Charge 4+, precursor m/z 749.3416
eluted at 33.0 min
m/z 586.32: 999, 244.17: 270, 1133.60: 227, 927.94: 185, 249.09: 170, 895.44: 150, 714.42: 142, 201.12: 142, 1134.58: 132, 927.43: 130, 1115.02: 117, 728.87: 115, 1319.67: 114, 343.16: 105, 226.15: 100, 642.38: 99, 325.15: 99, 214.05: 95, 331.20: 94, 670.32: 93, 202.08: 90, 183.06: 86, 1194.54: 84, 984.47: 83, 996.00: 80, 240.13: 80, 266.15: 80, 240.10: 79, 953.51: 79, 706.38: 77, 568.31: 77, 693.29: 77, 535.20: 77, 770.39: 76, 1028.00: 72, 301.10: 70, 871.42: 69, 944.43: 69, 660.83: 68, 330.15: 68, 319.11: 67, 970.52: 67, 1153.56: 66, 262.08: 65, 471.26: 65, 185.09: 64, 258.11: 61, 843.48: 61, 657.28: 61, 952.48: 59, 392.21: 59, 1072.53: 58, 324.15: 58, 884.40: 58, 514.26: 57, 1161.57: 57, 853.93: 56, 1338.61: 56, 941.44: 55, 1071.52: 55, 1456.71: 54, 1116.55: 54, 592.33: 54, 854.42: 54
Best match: VTM(ox)TC(cam)SASSSISYM(ox)HWYQQKPGTSPK
How sure: probable, 90%
Not ruled out: none
Elemental formula: C128H196N34O43S3
Calculated monoisotopic mass: 2993.3358 Da
Explained intensity: 57%
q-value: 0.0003
Order not shown by the fragments: V1-T2, M3-I11, S12-M14, P21-T23, P25-K26
Peak labels:
244.17 y2
331.20 y3
586.32 y6
714.42 y7
970.52 y9
1133.60 y10
1319.67 y11
728.87 y12^2
927.43 y15^2
201.12 b2
226.15 y2-18
471.26 y5-18
568.31 y6-18
953.51 y9-17
895.44 y15-64^2
330.15 b3-18
185.09 internal-SP
249.09 internal-TM(ox)
262.08 internal-TC(cam)
301.10 internal-C(cam)SA-18
319.11 internal-C(cam)SA
324.15 internal-HW
343.16 internal-PGTS
535.20 internal-SYM(ox)H
927.94 y15^2 isotope

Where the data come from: The protein sample was treated with trypsin for digestion. MS/MS on Q Exactive, fragmentation by HCD.